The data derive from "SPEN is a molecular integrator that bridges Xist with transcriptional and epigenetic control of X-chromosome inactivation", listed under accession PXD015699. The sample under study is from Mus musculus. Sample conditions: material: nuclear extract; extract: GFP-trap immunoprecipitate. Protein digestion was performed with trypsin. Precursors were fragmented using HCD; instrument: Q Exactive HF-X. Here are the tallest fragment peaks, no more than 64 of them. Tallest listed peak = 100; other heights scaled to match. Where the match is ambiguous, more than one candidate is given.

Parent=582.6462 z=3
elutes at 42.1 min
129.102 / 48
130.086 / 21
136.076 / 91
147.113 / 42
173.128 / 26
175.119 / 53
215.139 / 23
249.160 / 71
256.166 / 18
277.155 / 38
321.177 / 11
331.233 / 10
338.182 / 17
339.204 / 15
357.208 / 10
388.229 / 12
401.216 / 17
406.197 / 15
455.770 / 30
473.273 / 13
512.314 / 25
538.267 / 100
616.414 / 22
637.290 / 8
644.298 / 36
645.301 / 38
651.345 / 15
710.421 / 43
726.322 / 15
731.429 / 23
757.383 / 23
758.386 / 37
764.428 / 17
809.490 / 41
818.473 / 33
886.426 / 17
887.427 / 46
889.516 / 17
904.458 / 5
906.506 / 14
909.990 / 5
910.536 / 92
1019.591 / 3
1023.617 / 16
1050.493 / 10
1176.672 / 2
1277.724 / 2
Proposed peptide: SLHMTSSLASDSLIRK
Reliability: near certain, 99%
Mods: none
Chemical formula: C73H128N22O25S
Mass error: +1.5 ppm
Explained intensity: 21%
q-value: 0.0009
Protein match: Chromatin-remodeling ATPase INO80 (Ino80, Q6ZPV2)
Residues: 1533-1548
Measured neutral mass: 1744.917 Da
Peak identities:
147.113 y1
616.414 y5
731.429 y6
818.473 y7
889.516 y8
1176.672 y11
1277.724 y12
338.182 b3
129.102 y1-H2O
130.086 y1-NH3
726.322 b7-H2O
173.128 a2
Probably co-isolated: AAITVEHLAIK/2 at m/z 583.35, with b3 256.166, y3 331.233, y6 710.421, y7 809.490, b9 906.506, y8 910.536, b10 1019.591, y9 1023.617